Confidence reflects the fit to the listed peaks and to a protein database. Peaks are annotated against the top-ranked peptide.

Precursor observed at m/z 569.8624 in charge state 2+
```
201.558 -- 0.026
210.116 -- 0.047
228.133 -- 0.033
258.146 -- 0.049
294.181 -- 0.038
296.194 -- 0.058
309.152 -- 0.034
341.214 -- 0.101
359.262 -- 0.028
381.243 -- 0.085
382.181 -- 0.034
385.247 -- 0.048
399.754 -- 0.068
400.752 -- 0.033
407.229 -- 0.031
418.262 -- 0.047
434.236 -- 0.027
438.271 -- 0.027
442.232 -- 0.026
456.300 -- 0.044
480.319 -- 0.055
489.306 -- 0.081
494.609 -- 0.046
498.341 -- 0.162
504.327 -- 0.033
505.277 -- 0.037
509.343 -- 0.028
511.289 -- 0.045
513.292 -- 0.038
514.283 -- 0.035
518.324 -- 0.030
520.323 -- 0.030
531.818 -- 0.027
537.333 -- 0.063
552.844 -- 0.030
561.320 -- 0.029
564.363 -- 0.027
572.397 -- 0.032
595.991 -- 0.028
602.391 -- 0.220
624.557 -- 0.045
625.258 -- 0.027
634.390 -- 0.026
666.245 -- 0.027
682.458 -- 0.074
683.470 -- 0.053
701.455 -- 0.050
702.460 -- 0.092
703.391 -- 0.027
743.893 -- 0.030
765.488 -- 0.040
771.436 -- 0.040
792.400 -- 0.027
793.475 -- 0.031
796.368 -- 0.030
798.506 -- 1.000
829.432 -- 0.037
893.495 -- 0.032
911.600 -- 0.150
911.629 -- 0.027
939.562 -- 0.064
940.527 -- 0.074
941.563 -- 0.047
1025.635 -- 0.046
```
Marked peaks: 228.133: b2, 341.214: b3, 399.754: y7(2+), 456.300: y8(2+), 798.506: y7, 911.600: y8, 1025.635: y9
Assignment: LNIQKLKPGK
Match confidence: tentative
Next best: none in contention
Neutral mass: 1137.710 Da

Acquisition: Species sampled: Flavobacterium johnsoniae. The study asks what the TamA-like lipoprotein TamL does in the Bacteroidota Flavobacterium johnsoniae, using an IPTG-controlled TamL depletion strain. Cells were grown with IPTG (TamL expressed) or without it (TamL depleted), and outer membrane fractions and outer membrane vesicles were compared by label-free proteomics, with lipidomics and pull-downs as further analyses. Peptides were generated by digestion with trypsin. Run on timsTOF Pro.